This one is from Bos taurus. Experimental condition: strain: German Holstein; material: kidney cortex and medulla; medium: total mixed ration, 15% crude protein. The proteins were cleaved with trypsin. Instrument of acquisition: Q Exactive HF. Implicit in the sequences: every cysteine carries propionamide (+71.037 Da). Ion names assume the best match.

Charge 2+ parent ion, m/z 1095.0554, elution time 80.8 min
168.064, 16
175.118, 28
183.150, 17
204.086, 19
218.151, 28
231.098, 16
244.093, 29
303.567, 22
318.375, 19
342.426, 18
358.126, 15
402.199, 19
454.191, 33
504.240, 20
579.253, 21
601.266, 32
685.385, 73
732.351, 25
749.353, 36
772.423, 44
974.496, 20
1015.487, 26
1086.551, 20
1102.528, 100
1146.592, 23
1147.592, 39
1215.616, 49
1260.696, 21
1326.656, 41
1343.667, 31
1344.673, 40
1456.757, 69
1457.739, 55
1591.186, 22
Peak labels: 218.151 y2, 685.385 y6, 772.423 y7, 1015.487 y9, 1102.528 y10, 1215.616 y11, 1343.667 y12, 1456.757 y13, 732.351 b7, 1326.656 y12-NH3, 454.191 b5-H2O, 601.266 b6-H2O, 244.093 NE internal, 1344.673 y12+i
Top hit: EVGADFILQISNESPQEIAK via the M+1 peak
How sure: moderate, 80%
Other contenders: EVGADFILQ[+0.9840]ISNESPQEIAK [very weak, 10%]
Protein: Sorbitol dehydrogenase (SORD, Q58D31)
Species: Bos taurus
Observed mass: 2188.096 Da (M+1 peak)